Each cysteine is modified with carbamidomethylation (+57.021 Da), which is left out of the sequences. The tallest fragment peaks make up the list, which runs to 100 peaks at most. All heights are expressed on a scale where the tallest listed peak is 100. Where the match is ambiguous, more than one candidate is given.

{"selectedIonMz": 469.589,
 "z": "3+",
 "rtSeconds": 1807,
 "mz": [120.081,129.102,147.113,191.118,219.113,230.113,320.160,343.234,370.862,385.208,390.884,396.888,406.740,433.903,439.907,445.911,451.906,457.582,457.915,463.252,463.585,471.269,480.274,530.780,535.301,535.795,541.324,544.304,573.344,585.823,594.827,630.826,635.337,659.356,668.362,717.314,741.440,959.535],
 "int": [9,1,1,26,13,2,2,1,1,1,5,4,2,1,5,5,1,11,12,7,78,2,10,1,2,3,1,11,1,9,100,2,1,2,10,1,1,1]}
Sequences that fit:
1. AFTQFASLTRHK (99%)
Modified residues: none
Formula: C64H99N19O17
Calculated monoisotopic mass: 1405.7466 Da
Neutral mass: 1405.745 Da
Peak identities: y1 at 147.113, y4 at 541.324, y6 at 741.440, y7++ at 406.740, y8 at 959.535, y8++ at 480.274, y9++ at 544.304, y10++ at 594.827, y10+++ at 396.888, y11++ at 668.362, y11+++ at 445.911, b2 at 219.113, b3 at 320.160, b11++ at 630.826, y1-H2O at 129.102, y8-H2O++ at 471.269, y9-H2O++ at 535.301, y9-NH3++ at 535.795, y10-H2O++ at 585.823, y11-H2O++ at 659.356, a2 at 191.118, p-H2O+++ at 463.585, int TQ at 230.113, immonium F at 120.081

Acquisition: The method of fragmentation was HCD. No biological sample was used; the peptides were synthesised.